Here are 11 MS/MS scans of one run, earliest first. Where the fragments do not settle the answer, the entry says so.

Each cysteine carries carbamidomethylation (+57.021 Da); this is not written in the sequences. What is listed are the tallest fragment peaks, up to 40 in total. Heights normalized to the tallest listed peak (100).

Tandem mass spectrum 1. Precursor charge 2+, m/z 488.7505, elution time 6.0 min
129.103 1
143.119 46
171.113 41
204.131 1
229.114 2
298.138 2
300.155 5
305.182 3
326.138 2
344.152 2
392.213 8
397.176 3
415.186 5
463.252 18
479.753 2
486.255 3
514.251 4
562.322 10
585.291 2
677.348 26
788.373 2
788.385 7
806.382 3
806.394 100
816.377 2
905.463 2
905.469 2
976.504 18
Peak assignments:
ion	m/z
y1-H2O	129.103
a2	143.119
b2	171.113
y2	204.131
b3	300.155
y3	305.182
y4	392.213
b4-H2O	397.176
b4	415.186
y5	463.252
precursor-H2O^2+	479.753
a5	486.255
b5	514.251
y6	562.322
b6	585.291
y7	677.348
y8-H2O	788.373
y8	806.394
y9	905.463
Best candidate: AVEDVASTGK
Certainty: 99%
Mods: none | Mass error: -0.9 ppm | Backbone bonds with an ion: 8 of 9 | Measured neutral mass: 975.486 Da | Order taken from the database: G9-K10

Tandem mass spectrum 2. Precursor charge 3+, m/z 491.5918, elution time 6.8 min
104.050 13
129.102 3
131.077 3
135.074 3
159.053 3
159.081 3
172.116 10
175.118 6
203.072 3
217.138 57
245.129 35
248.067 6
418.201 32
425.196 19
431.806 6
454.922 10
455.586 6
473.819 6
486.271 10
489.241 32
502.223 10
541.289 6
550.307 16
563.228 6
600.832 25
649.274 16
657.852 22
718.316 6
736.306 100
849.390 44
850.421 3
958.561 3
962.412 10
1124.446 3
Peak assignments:
ion	m/z
y1	175.118
a3	245.129
y9^2+	486.271
b5	502.223
y10-H2O^2+	541.289
y10^2+	550.307
y11^2+	600.832
y12^2+	657.852
Best candidate: ASNTQGVLGEQGRR
Certainty: 90%
Mods: none | Mass error: +3.0 ppm | Backbone bonds with an ion: 5 of 13 | Measured neutral mass: 1471.754 Da | Order taken from the database: A1-S2, G6-R13

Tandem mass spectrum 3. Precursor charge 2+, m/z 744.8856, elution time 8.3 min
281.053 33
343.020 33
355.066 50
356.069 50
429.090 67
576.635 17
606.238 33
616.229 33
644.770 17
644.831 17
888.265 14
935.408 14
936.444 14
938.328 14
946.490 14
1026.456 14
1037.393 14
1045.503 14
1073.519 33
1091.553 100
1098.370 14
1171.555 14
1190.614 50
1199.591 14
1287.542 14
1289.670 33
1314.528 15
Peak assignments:
ion	m/z
b10	1073.519
y10	1091.553
y11	1190.614
y12	1289.670
Best candidate: AQVVSSDEKEAGLR
Certainty: 90%
Mods: none | Mass error: -0.9 ppm | Backbone bonds with an ion: 4 of 13 | Measured neutral mass: 1487.757 Da | Order taken from the database: A1-Q2, S5-E10, A11-R14

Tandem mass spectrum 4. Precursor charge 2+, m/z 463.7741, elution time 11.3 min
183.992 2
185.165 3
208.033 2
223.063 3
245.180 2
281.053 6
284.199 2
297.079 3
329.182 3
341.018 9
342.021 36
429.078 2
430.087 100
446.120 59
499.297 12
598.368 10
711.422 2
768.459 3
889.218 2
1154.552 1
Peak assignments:
ion	m/z
b4	329.182
y4	499.297
y5	598.368
y7	768.459
Best candidate: TGGLVPVQR
Certainty: 90%
Mods: none | Mass error: -0.9 ppm | Backbone bonds with an ion: 3 of 8 | Measured neutral mass: 925.534 Da | Order taken from the database: T1-G2, G3-L4, P6-R9

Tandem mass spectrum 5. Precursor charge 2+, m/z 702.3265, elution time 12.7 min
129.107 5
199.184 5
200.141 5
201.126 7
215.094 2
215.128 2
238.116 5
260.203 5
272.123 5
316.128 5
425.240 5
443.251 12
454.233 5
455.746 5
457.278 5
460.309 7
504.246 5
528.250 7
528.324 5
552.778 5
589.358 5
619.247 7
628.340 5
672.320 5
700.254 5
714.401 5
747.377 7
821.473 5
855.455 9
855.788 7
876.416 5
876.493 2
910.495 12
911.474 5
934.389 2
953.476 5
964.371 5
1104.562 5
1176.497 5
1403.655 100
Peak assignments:
ion	m/z
a3	316.128
y4	504.246
b5	528.250
y6	747.377
y7	876.416
precursor	1403.655
Best candidate: [-17.0265]-QMTLAEKDEAER
Certainty: 90%
Mods: cyclisation to pyroglutamate on the N-terminus | Mass error: -1.0 ppm | Backbone bonds with an ion: 3 of 11 | Measured neutral mass: 1402.638 Da | Order taken from the database: Q1-A5, K7-D8, E9-R12

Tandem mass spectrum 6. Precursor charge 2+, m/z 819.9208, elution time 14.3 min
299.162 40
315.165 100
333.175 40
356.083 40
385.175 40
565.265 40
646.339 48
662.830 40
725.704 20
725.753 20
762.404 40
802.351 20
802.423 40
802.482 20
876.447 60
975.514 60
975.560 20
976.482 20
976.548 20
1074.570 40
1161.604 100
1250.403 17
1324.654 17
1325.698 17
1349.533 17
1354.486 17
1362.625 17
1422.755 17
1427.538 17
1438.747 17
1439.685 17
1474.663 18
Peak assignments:
ion	m/z
b3	315.165
b5	565.265
y12^2+	662.830
b8-H2O	802.423
y8	876.447
y9	975.514
y10	1074.570
y11	1161.604
y12	1324.654
Best candidate: SINYSVVGDDNISKK
Certainty: 90%
Mods: none | Mass error: +0.6 ppm | Backbone bonds with an ion: 5 of 14 | Measured neutral mass: 1637.827 Da | Order taken from the database: S1-N3, G8-K15

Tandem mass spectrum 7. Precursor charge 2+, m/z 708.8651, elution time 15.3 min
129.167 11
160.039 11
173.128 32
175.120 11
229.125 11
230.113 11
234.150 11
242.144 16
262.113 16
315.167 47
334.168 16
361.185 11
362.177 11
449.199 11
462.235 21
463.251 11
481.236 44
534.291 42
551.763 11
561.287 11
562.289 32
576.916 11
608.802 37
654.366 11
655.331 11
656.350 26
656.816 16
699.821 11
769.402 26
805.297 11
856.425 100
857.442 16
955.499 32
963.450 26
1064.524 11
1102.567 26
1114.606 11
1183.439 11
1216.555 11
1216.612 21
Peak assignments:
ion	m/z
a2	173.128
y1	175.120
b3	315.167
b4	462.235
y10^2+	608.802
y11-H2O^2+	656.350
y6	769.402
y7	856.425
y8	955.499
y9	1102.567
y10	1216.612
Best candidate: SINFVSSEHLQR
Certainty: 99%
Mods: none | Mass error: -0.1 ppm | Backbone bonds with an ion: 6 of 11 | Measured neutral mass: 1415.716 Da | Order taken from the database: S1-I2, S7-Q11

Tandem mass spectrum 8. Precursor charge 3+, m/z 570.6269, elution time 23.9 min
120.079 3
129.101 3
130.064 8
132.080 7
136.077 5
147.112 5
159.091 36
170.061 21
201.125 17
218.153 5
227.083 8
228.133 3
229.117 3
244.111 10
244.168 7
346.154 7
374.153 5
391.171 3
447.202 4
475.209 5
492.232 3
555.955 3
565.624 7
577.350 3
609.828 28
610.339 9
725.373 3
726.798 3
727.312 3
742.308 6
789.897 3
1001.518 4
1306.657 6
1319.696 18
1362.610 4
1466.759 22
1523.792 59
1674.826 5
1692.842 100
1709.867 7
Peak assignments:
ion	m/z
immonium F	120.079
y1-H2O	129.101
immonium Y	136.077
y1	147.112
immonium W	159.091
y2-NH3	201.125
y2	218.153
int LN	228.133
b2	244.111
b3	391.171
b4	492.232
y10^2+	609.828
y12-NH3^2+	725.373
y11	1319.696
b11-NH3	1362.610
y12	1466.759
y13	1523.792
precursor	1709.867
Best candidate: WGFTPLNRDEYIAK
Certainty: 90%
Mods: none | Mass error: +0.9 ppm | Backbone bonds with an ion: 6 of 13 | Measured neutral mass: 1708.859 Da | Order taken from the database: P5-I12

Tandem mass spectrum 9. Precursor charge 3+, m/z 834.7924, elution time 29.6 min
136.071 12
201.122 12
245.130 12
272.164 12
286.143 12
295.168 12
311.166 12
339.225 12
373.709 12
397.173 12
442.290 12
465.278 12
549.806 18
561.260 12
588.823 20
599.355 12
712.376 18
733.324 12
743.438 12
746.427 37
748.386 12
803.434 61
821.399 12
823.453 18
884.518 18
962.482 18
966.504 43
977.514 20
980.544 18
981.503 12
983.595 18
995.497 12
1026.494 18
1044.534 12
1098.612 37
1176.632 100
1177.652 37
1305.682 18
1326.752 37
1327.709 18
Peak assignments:
ion	m/z
y6^2+	373.709
b11^2+	549.806
y10^2+	588.823
b12^2+	599.355
y6	746.427
y7	803.434
b9	884.518
y8	966.504
b10	983.595
b11	1098.612
y10	1176.632
y11	1305.682
b13	1326.752
Best candidate: KTLVSGNALVDVEPLYGPTYLPR
Certainty: 90%
Mods: none | Mass error: +1.0 ppm | Backbone bonds with an ion: 8 of 22 | Measured neutral mass: 2501.355 Da | Order taken from the database: K1-L9, P14-L15, P18-R23

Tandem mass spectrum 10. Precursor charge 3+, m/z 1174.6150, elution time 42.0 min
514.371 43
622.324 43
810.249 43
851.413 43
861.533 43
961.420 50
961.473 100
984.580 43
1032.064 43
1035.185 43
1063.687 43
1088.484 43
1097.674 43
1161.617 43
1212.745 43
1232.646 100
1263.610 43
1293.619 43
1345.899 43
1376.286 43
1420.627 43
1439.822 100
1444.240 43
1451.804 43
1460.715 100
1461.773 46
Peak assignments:
ion	m/z
y4	514.371
b8	961.473
y8	984.580
y9	1097.674
b11	1232.646
y12	1439.822
b13	1460.715
Best candidate: HQDQIPLELSALDPNDQPALNDLDNLQLLLR
Certainty: 60%
Measured neutral mass: 3520.823 Da

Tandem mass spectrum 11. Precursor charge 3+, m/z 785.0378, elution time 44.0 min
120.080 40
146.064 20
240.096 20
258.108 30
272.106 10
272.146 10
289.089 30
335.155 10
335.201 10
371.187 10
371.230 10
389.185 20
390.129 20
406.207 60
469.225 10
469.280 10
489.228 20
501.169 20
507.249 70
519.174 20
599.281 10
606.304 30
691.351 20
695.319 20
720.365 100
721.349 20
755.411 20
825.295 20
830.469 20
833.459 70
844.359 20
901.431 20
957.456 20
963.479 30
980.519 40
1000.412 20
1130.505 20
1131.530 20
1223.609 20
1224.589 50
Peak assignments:
ion	m/z
immonium F	120.080
a1	146.064
int EQ-H2O	240.096
int EQ	258.108
b2	289.089
y4-NH3	389.185
b3	390.129
y4	406.207
b4-H2O	501.169
y5	507.249
b4	519.174
y7	720.365
y8	833.459
y9-NH3	963.479
y9	980.519
b8-NH3	1000.412
b9	1130.505
y11	1223.609
Best candidate: [+42.0106]-MDTEQEQLIDQFINVTGSSR
Certainty: 90%
Mods: acetylation on the N-terminus | Mass error: +0.5 ppm | Backbone bonds with an ion: 9 of 19 | Measured neutral mass: 2352.092 Da | Order taken from the database: M1-D2, Q5-I9, D10-Q11, N14-V15, G17-R20

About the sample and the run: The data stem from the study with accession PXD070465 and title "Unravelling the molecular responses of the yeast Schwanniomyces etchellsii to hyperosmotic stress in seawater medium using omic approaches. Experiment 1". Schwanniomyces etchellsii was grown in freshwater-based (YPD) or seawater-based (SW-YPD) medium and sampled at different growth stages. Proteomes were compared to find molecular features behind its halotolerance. Sample details: organism: Schwanniomyces etchellsii; strain: CECT 11406; material: yeast cells. Protease: trypsin. Spectra from TripleTOF 6600+.